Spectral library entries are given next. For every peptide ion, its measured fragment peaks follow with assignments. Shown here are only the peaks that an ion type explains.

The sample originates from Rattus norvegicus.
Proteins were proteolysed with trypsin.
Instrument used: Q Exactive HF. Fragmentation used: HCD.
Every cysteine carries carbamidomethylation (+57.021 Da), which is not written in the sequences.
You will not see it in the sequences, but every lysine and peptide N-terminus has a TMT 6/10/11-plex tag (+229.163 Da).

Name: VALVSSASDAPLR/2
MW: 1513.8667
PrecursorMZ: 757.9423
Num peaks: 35
112.087 3 Imm-R-NH3
158.093 3 y1-NH3
175.119 25 y1
183.149 4 int. PL-CO
211.144 3 int. PL
230.171 48 cleaved tag
271.175 2 y2-NH3
301.244 22 a1
329.239 36 b1
368.230 20 y3-NH3
372.281 3 a2
385.257 9 y3
400.275 28 b2
439.269 4 y4-NH3
456.293 100 y4
485.365 3 a3
513.360 30 b3
584.437 2 a4
612.430 23 b4
681.451 3 b5-H2O
699.460 8 b5
748.939 11 prec-H2O(2+)
768.481 2 b6-H2O
786.492 5 b6
816.418 6 y8
839.519 3 b7-H2O
857.531 6 b7
903.455 19 y9
944.561 3 b8
1002.521 16 y10
1041.579 3 b9-H2O
1059.591 39 b9
1115.606 12 y11
1130.627 11 b10
1186.644 26 y12
ID confidence: confident

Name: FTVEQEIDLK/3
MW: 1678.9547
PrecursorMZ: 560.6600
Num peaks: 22
101.072 20 Imm-Q
102.056 45 Imm-E
120.081 13 Imm-F
201.124 9 int. TV
229.118 10 int. VE
230.170 31 cleaved tag
240.098 14 int. EQ-H2O
258.109 15 int. EQ
376.276 100 y1
377.236 4 b1
478.288 26 b2
489.361 65 y2
549.358 6 a3
577.356 53 b3
586.375 5 y3-H2O
604.387 96 y3
706.399 50 b4
717.472 20 y4
806.462 4 a5
834.456 32 b5
946.478 4 b6-NH3
963.499 37 b6
ID confidence: confident

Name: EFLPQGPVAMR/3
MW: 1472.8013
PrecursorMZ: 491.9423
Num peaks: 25
101.071 9 Imm-Q
112.087 8 Imm-R-NH3
120.081 26 Imm-F
155.082 7 int. GP
158.093 9 y1-NH3
169.134 10 int. PV-CO
175.119 41 y1
197.130 5 int. PV
226.119 24 int. PQ
230.171 31 cleaved tag
283.141 9 int. PQG
287.162 8 y5(2+)
359.213 21 b1
377.195 17 y3
419.714 8 y8-NH3(2+)
476.266 13 y4
478.281 28 a2
506.282 77 b2
573.315 29 y5
591.372 19 a3
619.367 100 b3
630.341 61 y6
741.371 15 y7-NH3
758.402 14 y7
855.451 8 y8
ID confidence: confident

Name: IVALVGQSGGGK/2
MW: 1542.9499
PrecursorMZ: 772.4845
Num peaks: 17
230.170 100 cleaved tag
315.260 17 a1
343.255 45 b1
376.276 43 y1
433.298 7 y2
442.324 28 b2
513.360 30 b3
547.340 12 y4
626.446 38 b4
634.372 20 y5
725.513 31 b5
762.429 8 y6
763.975 10 prec-NH3(2+)
819.454 51 y7
918.524 25 y8
1102.643 16 y10
1201.710 17 y11
ID confidence: confident